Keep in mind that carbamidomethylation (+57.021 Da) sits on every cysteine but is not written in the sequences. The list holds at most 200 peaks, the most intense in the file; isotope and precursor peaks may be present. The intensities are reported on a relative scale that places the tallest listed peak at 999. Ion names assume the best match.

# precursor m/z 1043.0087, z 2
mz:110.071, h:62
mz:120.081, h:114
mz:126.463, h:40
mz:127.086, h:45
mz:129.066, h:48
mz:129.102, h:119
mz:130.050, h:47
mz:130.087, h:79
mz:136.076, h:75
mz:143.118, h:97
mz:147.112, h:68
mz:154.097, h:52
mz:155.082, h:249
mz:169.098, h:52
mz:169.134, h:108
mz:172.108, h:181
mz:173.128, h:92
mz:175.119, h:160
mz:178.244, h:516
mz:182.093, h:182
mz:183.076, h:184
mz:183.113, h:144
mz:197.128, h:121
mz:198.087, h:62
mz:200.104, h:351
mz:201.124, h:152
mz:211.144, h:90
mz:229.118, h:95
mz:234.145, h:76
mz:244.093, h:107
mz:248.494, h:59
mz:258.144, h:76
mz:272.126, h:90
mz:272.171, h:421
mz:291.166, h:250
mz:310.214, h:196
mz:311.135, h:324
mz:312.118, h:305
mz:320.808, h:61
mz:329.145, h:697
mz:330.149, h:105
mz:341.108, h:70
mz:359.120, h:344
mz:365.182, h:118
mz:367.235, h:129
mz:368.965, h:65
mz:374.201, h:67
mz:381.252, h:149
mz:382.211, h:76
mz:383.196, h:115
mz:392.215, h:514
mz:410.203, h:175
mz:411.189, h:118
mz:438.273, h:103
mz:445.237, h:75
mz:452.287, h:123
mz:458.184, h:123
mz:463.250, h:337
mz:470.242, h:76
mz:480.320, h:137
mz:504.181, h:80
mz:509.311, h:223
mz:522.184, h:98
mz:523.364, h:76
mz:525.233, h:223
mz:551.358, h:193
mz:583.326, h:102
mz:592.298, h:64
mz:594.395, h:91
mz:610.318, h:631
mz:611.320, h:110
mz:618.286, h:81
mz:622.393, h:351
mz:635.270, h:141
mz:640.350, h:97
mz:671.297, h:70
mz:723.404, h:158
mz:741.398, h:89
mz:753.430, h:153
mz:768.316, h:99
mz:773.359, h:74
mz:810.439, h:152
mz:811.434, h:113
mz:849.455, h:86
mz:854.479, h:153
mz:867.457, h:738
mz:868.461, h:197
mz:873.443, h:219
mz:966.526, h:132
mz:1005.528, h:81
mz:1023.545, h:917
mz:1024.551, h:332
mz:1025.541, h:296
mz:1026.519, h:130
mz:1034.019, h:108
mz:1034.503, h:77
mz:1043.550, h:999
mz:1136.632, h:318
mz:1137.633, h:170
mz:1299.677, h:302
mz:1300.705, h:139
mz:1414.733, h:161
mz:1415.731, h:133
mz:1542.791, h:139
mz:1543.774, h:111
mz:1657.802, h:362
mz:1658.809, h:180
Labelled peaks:
* 120.081 = F immonium
* 129.066 = int(GA)
* 129.102 = y1-H2O
* 130.087 = y1-NH3
* 136.076 = Y immonium
* 147.112 = y1
* 172.108 = a2
* 173.128 = int(SI-CO)
* 182.093 = b2-H2O
* 183.076 = b2-NH3
* 183.113 = int(SI-H2O)
* 200.104 = b2
* 201.124 = int(SI)
* 229.118 = int(EV)
* 234.145 = y2
* 244.093 = int(DGA)
* 258.144 = int(GSI)
* 272.126 = int(VDG)
* 291.166 = y3
* 311.135 = b3-H2O
* 312.118 = b3-NH3
* 329.145 = b3
* 330.149 = b3 13C
* 359.120 = int(DGAD)
* 374.201 = y4-H2O
* 392.215 = y4
* 410.203 = b4-H2O
* 411.189 = b4-NH3
* 445.237 = y5-H2O
* 463.250 = y5
* 525.233 = b5-H2O
* 592.298 = y6-H2O
* 610.318 = y6
* 611.320 = y6 13C
* 671.297 = b7
* 723.404 = y7
* 768.316 = b8-H2O
* 810.439 = y8
* 849.455 = y9-H2O
* 867.457 = y9
* 868.461 = y9 13C
* 966.526 = y10
* 1005.528 = y11-H2O
* 1023.545 = y11
* 1024.551 = y11 13C
* 1034.019 = parent-H2O 2+
* 1034.503 = parent-NH3 2+
* 1136.632 = y12
* 1137.633 = y12 13C
* 1299.677 = y13
* 1414.733 = y14
* 1415.731 = y14 13C
* 1542.791 = y16
* 1657.802 = y17
* 1658.809 = y17 13C
Top hit: QAEVDGADYLGVGSIFATGSK
Confidence in the match: 99%
Modified residues: none
Calculated mass: 2084.0062 Da
Intensity explained: 60%
Bond coverage: 18 of 20
Protein match: Thiamine-phosphate synthase (thiE, Q2RGI8)
Protein's organism: Moorella thermoacetica
Neutral mass: 2084.003 Da
Order not fixed by the main ion series: Q1-A2, G6-A7

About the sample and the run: Sample species: Moorella thermoacetica ATCC 39073. For digestion, trypsin was used. Tandem mass spectra were obtained on Orbitrap Fusion Lumos by means of HCD fragmentation.